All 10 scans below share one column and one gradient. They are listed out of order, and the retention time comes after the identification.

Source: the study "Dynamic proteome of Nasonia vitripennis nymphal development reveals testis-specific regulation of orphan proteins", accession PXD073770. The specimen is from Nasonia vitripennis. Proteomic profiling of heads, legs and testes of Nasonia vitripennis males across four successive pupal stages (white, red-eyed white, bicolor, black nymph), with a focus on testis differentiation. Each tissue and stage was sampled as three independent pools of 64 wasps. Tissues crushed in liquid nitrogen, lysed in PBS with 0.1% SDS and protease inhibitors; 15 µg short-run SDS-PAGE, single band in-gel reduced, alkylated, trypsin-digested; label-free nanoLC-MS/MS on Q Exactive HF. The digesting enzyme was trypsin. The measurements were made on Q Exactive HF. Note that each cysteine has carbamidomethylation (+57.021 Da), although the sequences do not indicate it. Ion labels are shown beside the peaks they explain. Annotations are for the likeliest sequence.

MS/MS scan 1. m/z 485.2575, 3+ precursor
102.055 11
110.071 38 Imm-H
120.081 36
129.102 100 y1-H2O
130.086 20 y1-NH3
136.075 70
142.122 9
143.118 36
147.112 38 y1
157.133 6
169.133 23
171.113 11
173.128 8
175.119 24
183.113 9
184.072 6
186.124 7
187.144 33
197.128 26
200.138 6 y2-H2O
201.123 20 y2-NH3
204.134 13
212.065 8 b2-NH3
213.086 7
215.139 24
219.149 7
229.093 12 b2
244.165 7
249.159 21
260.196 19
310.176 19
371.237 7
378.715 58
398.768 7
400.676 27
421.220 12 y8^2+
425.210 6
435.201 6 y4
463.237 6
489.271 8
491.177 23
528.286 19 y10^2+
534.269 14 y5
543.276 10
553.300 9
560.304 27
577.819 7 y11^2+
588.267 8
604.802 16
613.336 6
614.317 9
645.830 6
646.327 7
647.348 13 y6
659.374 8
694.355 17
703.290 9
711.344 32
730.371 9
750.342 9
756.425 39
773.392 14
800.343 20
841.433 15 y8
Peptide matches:
#1 NNAVTIGHIVGCAK (confident, 99%)
RT: 38.7 min

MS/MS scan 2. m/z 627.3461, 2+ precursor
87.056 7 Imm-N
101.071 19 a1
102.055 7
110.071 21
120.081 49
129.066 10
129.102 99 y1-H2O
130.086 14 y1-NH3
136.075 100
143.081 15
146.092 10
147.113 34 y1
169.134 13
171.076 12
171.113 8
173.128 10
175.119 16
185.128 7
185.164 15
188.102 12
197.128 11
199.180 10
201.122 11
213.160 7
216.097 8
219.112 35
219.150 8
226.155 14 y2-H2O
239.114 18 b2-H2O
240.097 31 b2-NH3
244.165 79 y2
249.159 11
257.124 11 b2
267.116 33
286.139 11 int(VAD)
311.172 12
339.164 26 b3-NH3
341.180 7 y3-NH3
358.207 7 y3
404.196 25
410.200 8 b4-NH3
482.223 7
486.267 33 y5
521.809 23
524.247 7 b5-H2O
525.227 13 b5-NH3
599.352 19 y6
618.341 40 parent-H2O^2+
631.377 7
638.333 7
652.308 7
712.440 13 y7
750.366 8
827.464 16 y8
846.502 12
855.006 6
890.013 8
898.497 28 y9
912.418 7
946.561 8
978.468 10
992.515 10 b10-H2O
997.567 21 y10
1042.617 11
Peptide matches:
#1 QQVADLIGANPK (confident, 99%)
RT: 46.4 min

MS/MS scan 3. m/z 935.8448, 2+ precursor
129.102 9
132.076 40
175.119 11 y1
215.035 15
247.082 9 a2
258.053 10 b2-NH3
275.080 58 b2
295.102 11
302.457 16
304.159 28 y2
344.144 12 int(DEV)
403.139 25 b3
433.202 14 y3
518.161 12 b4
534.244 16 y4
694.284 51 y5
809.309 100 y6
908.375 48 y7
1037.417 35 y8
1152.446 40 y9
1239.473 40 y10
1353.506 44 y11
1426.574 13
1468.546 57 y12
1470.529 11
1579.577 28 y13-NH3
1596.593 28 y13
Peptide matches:
#1 NCQDNSDEVDCTEER (confident, 99%)
RT: 18.8 min

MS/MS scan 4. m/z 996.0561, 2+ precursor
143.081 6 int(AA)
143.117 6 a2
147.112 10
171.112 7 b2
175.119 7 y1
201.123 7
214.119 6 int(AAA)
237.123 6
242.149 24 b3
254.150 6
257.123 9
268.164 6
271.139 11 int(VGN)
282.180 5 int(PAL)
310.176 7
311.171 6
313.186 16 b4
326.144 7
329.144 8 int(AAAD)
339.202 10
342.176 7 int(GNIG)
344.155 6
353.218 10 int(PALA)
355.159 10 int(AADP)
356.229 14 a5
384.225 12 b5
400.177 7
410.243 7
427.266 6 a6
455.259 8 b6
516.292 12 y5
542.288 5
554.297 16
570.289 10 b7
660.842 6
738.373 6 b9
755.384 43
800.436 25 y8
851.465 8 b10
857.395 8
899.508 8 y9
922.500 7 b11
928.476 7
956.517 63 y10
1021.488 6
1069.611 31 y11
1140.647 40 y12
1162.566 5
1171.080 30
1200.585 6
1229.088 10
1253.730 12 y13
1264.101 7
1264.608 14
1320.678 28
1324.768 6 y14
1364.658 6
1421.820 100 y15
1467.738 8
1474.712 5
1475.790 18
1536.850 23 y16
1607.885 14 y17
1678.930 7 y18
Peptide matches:
#1 GIAAAADPALAIGVGNIGGNIR (confident, 99%)
RT: 80.1 min

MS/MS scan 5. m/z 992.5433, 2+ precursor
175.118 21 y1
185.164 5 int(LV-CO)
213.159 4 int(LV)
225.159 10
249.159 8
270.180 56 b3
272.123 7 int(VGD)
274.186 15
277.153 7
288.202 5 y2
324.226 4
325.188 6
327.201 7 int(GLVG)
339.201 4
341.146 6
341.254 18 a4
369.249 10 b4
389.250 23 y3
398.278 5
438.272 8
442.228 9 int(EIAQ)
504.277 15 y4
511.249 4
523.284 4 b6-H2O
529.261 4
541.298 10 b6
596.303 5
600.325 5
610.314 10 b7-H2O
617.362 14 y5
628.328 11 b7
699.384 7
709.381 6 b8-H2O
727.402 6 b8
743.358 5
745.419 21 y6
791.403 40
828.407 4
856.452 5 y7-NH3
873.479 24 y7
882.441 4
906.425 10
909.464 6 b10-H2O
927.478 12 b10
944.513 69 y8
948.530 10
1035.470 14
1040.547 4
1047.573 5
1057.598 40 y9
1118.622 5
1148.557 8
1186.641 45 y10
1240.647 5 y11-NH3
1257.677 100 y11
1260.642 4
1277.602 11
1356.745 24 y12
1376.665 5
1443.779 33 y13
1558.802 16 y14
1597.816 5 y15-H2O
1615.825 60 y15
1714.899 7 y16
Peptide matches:
#1 VGLVGDSVAEIAQQLDTLR (confident, 99%)
RT: 87.4 min

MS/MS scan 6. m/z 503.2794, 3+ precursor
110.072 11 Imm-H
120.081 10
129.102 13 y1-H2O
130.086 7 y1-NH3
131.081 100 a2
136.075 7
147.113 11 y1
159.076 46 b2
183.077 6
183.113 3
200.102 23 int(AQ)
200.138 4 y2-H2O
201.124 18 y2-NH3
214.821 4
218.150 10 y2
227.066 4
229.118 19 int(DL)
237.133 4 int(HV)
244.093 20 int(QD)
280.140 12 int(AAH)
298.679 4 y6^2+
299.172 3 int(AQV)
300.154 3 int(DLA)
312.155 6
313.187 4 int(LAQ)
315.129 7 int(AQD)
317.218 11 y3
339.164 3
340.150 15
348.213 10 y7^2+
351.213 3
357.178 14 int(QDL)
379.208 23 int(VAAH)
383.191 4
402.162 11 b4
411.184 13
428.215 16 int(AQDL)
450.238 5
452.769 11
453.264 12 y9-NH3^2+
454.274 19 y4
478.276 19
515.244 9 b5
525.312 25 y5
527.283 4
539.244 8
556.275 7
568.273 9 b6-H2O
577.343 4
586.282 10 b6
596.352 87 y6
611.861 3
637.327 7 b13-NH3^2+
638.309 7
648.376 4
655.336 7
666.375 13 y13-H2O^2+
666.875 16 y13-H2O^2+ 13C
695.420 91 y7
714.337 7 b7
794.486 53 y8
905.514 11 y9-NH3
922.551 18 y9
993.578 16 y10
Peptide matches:
#1 SAQDLAQVVAAHVAK (confident, 99%)
RT: 59.8 min

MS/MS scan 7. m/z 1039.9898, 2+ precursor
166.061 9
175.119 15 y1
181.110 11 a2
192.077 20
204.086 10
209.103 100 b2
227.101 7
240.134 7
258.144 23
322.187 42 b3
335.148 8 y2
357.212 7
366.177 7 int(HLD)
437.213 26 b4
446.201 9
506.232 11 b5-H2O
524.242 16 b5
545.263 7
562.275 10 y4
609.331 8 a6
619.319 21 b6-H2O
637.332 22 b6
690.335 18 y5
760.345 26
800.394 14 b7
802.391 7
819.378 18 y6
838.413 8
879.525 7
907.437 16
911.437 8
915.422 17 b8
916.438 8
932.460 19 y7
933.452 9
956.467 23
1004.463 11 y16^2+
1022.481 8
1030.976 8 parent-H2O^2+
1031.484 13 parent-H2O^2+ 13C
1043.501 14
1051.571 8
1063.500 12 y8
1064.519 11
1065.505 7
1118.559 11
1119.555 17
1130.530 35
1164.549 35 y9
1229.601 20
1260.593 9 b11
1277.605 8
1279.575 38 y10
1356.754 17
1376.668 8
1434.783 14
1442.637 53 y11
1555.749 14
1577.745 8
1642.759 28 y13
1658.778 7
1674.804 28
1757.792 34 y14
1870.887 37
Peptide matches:
#1 AHLDSLYDTMLEQNLCR (confident, 99%)
RT: 74.7 min

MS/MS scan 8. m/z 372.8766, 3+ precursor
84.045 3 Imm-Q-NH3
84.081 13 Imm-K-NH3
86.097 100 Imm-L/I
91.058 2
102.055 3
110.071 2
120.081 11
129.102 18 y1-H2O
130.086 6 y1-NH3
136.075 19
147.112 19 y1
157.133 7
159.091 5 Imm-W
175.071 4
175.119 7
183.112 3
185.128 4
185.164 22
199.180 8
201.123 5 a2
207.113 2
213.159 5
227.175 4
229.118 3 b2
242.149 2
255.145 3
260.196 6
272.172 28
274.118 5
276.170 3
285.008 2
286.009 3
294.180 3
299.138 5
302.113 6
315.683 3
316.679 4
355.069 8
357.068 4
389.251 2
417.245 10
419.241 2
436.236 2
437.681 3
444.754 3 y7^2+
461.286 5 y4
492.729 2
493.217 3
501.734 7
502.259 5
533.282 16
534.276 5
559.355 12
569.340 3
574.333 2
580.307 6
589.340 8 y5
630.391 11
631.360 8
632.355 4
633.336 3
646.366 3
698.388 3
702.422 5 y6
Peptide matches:
#1 LDWLQGTRK (confident, 99%)
RT: 40.8 min

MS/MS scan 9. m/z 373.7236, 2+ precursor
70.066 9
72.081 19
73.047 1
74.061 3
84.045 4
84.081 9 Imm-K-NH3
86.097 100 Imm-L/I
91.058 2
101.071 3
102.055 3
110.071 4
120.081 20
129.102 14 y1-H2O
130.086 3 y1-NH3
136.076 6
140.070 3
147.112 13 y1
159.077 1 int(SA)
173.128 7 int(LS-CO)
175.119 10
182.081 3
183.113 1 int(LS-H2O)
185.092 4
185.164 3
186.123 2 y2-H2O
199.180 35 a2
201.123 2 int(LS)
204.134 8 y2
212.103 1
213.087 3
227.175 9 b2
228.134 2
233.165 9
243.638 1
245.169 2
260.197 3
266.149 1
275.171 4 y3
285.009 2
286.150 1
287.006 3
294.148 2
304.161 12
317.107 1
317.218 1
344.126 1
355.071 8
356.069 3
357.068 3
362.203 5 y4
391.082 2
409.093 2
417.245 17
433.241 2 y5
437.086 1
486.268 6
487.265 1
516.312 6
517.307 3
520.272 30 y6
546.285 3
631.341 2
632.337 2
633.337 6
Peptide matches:
#1 LLSASAGK (confident, 99%)
RT: 17.2 min

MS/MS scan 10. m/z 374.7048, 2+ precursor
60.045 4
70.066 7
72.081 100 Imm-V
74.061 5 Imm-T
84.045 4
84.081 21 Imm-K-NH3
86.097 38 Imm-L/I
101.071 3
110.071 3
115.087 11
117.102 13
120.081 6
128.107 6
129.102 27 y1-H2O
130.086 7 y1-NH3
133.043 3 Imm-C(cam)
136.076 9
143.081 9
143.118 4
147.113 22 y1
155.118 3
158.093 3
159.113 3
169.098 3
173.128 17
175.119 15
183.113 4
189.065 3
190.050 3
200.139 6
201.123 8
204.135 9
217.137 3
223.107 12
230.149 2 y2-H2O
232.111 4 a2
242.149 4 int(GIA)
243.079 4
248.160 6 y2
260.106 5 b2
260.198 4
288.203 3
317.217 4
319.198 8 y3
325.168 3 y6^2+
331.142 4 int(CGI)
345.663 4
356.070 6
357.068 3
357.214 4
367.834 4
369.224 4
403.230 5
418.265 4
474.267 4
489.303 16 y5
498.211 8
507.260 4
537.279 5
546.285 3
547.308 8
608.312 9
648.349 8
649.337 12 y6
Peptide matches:
#1 VCGIATK (confident, 99%)
RT: 16.0 min